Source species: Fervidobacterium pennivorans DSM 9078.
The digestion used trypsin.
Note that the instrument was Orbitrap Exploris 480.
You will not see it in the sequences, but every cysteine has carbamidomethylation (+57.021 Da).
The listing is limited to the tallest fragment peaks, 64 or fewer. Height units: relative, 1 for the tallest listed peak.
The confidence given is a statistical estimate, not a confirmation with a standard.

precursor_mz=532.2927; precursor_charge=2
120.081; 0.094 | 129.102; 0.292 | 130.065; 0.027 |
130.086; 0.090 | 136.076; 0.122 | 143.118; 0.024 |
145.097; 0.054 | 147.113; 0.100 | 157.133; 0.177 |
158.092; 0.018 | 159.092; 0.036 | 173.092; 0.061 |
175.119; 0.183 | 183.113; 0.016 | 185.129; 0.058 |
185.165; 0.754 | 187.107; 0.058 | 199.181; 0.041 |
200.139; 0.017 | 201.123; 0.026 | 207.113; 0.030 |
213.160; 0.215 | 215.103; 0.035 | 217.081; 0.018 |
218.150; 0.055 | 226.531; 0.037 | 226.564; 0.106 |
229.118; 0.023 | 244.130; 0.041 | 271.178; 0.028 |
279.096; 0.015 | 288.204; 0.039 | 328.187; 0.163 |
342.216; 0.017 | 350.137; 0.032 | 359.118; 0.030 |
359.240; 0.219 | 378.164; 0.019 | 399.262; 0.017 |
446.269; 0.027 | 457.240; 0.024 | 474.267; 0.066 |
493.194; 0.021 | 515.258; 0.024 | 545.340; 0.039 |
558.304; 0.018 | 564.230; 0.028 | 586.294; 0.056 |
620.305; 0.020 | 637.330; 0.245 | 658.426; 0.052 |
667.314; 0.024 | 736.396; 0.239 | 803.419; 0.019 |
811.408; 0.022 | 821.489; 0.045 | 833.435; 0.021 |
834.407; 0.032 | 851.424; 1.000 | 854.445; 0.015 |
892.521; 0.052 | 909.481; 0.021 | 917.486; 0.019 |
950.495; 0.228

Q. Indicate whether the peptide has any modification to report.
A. No, there is none to report.

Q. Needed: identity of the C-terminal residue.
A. R (arginine).

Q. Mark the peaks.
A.
136.08  Y immonium
157.13  AL-CO internal
158.09  y1-NH3
175.12  y1
185.13  AL internal
185.17  a2
187.11  VD-CO internal
213.16  b2
215.10  VD internal
271.18  y2-NH3
279.10  YD internal
288.20  y2
328.19  b3
342.22  y3-NH3
350.14  YDA internal
359.24  y3
378.16  DVY internal
457.24  y4-NH3
474.27  y4
493.19  DVYD internal
620.31  y5-NH3
637.33  y5
736.40  y6
851.42  y7
950.50  y8

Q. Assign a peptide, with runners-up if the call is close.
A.
  IVDVYDALR (0.99)

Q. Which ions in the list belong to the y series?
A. y1, y2, y3, y4, y5, y6, y7 and y8.

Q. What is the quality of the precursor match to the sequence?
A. That is an error of -0.1 ppm, since the calculated m/z is 532.2928.

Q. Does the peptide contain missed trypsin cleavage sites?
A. Zero.